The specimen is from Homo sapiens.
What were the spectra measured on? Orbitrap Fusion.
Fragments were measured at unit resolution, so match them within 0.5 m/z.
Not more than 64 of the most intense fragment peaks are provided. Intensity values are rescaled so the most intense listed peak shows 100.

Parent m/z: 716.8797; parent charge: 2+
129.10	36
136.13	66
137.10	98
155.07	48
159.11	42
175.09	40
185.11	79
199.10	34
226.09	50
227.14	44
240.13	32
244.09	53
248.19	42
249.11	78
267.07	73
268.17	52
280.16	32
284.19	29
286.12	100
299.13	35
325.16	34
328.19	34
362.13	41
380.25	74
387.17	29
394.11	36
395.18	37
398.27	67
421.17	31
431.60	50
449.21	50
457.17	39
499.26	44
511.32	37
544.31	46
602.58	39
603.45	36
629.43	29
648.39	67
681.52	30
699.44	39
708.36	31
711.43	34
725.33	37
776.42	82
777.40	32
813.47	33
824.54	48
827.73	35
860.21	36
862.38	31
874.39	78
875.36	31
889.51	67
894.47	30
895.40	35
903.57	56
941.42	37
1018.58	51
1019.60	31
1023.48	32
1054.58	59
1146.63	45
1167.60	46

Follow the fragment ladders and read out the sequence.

Precursor m/z 716.8797 at 2+ works out to 1431.745 Da neutral mass.

y series | from C-terminus | start H2O + H+ (19.018):
y(n) 185.11: +166.09 = residues left unassigned
y(n) 299.13: +114.02 = N
y(n) 398.27: +99.14 = V
y(n) 511.32: +113.05 = L/I
y(n) 648.39: +137.07 = H
y(n) 776.42: +128.03 = K/Q
y(n) 889.51: +113.09 = L/I
y(n) 1018.58: +129.07 = E
y(n) 1146.63: +128.05 = K/Q
MH+ minus the last y ion: 286.12 = residues left unassigned

From the N-terminus, the b series, with one proton (1.007) as its origin:
b2 159.11: +158.10 = a gap that fits A + S, or G + T (order open)
b(n) 544.31: +385.20 = residues left unassigned

b 159.11 plus y 1146.63 differs from the neutral mass plus two protons by 128.02 = K/Q

These steps get as far as {158.10}(K/Q)(K/Q)EL(K/Q)HLVN{166.09}, leaving the gaps open. Any L could be I.

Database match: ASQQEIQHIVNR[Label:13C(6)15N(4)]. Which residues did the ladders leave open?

158.10: AS, 158.069 by calculation
166.09: R[Label:13C(6)15N(4)], 166.109 by calculation
Total: 1431.746 Da calculated, 1431.745 Da from the precursor.

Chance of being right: 99%
Fragment annotation:
b2 159.11
y1 185.11
y2 299.13
y3-18 380.25
a4 387.17
y3 398.27
y4 511.32
b5 544.31
y5 648.39
y11^2 681.52
y6 776.42
y6 iso1 777.40
y7 889.51
a8 894.47
y8 1018.58
y8 iso1 1019.60
y9 1146.63